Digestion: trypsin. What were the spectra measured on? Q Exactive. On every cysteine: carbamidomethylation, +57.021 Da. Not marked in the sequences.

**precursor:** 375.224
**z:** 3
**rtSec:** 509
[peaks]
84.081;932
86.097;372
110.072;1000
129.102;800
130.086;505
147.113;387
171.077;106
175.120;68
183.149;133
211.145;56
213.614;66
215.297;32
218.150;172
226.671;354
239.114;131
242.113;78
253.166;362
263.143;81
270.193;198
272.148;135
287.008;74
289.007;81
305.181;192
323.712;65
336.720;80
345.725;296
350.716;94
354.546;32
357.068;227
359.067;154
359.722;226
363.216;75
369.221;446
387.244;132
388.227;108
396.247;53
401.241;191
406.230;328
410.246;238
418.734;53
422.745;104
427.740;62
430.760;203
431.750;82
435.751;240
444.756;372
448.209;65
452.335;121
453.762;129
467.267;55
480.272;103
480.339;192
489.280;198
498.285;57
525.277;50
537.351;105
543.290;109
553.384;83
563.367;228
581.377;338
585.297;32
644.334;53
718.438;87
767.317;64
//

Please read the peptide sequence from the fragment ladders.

The 3+ precursor ion, m/z 375.224, has neutral mass 1122.650 Da.

For the y series, read from the C-terminus and start from water plus a proton (19.018):
y1 147.113: +128.095 = K
y2 218.150: +71.037 = A
y3 305.181: +87.031 = S
y4 406.230: +101.049 = T
y5 543.290: +137.060 = H
y6 644.334: +101.044 = T
From the final y ion to the whole peptide (MH+): 479.32 = a stretch that the mass alone does not identify

b ladder, starting at 1.007 for a proton, read from the N-terminus:
b2 270.193: +269.186 = a gap (could be L/I + R, in either order)
b(n) 581.377: +311.184 = a stretch that the mass alone does not identify
b(n) 718.438: +137.061 = H

Joining the ladders at b 270.193 and y 644.334: 210.14 = a gap (could be L/I + P, in either order)

Putting the steps together: [gap 269.186][gap 210.14]THTSAK. This is not a full sequence.

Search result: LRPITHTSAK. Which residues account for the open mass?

Gap 269.186 -> LR (269.185)
Gap 210.14 -> PI (210.137)
Peptide mass: 1122.651 Da (calculated).

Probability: 0.99
Ions assigned: 147.113 (y1 +K) | 218.150 (y2 +A) | 305.181 (y3 +S) | 406.230 (y4 +T) | 543.290 (y5 +H) | 272.148 (y5^2) | 644.334 (y6 +T) | 427.740 (y8^2 +PI) | 270.193 (b2 +LR) | 581.377 (b5 +PIT) | 718.438 (b6 +H) | 359.722 (b6^2) | 410.246 (b7^2 +T) | 453.762 (b8^2 +S) | 489.280 (b9^2 +A) | 129.102 (y1-18) | 130.086 (y1-17) | 525.277 (y5-18) | 263.143 (y5-18^2) | 418.734 (y8-18^2) | 253.166 (b2-17) | 175.120 (b3-18^2) | 563.367 (b5-18) | 350.716 (b6-18^2) | 401.241 (b7-18^2) | 444.756 (b8-18^2) | 480.272 (b9-18^2) | 553.384 (a5) | 369.221 (precursor-18^3) | 183.149 (internal PI-28) | 211.145 (internal PI) | 239.114 (internal TH) | 84.081 (Imm-K-17) | 86.097 (Imm-L/I) | 110.072 (Imm-H)